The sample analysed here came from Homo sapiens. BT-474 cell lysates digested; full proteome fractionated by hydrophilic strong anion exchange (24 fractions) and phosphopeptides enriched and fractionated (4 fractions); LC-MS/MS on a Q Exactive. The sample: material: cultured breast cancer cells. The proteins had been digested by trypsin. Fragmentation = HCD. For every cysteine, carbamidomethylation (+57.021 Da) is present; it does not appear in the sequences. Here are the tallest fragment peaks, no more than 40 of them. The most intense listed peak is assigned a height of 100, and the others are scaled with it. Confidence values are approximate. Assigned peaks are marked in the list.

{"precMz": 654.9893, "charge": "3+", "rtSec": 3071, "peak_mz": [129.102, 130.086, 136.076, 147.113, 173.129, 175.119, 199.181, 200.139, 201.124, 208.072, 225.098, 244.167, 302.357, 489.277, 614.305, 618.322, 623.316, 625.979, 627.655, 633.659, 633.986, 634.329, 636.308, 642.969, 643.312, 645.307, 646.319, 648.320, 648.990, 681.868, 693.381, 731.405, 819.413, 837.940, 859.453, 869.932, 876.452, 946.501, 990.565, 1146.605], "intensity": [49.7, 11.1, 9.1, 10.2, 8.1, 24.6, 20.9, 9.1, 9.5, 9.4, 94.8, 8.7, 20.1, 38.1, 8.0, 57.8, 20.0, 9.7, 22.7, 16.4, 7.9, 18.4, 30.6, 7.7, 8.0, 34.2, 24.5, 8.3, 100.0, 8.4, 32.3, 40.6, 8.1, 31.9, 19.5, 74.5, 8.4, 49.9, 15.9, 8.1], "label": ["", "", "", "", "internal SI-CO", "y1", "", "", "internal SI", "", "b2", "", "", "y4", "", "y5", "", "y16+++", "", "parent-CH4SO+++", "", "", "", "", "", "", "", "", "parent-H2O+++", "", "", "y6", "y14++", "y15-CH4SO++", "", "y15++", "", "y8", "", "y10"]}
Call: SHTEM[Oxidation]SKSISQLESLNR (confidence 99%)
Modified residues: oxidation on M5; Molecular formula: C79H135N25O31S; Precursor error: -0.8 ppm; Intensity explained: 57%; Protein: Rho-associated protein kinase 1 (ROCK1, Q13464)